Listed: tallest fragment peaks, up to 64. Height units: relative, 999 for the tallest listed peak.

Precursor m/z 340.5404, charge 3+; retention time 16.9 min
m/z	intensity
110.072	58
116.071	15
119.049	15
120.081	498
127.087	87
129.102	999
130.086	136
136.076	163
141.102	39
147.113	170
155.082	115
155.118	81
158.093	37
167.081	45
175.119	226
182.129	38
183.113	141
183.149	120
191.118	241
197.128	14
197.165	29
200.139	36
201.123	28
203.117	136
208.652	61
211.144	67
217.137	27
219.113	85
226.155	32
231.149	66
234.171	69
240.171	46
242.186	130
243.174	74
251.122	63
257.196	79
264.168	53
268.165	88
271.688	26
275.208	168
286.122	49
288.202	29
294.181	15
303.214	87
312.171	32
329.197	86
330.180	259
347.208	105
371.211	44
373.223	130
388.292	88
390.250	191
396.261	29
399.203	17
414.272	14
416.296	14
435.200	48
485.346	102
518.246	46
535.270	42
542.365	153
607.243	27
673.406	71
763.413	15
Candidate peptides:
  KAFMGPLKK: firm
Mods: none | Elemental formula: C48H82N12O10S | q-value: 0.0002 | Protein match: Large ribosomal subunit protein uL3 (RPL3, P39023) | Protein positions: 386-394 | Organism: Homo sapiens | Stretches of unproven order: K1-A2
Fragment ions:
m/z 129.102: y1-H2O
m/z 120.081: immonium F
m/z 330.180: b3-NH3
m/z 147.113: y1
m/z 275.208: y2
m/z 542.365: y5
m/z 183.113: b2-NH3
m/z 130.086: y1-NH3
m/z 347.208: b3
m/z 485.346: y4
m/z 388.292: y3
m/z 268.165: internal GPL
m/z 329.197: b3-H2O
m/z 257.196: y2-H2O
m/z 243.174: y4(2+)
m/z 673.406: y6
m/z 286.122: internal MGP
m/z 518.246: b5-NH3
m/z 535.270: b5
m/z 182.129: b2-H2O
m/z 200.139: b2
m/z 396.261: internal GPLK
m/z 271.688: y5(2+)
m/z 399.203: internal MGPL

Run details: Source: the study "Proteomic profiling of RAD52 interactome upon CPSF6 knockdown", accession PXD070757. The analysed material came from Homo sapiens. Recorded for this sample: strain: HEK293T; material: cells; genotype: control shRNA; extract: anti-FLAG immunoprecipitation. The protease here was trypsin. The instrument in this experiment was Q Exactive; ions were fragmented by HCD.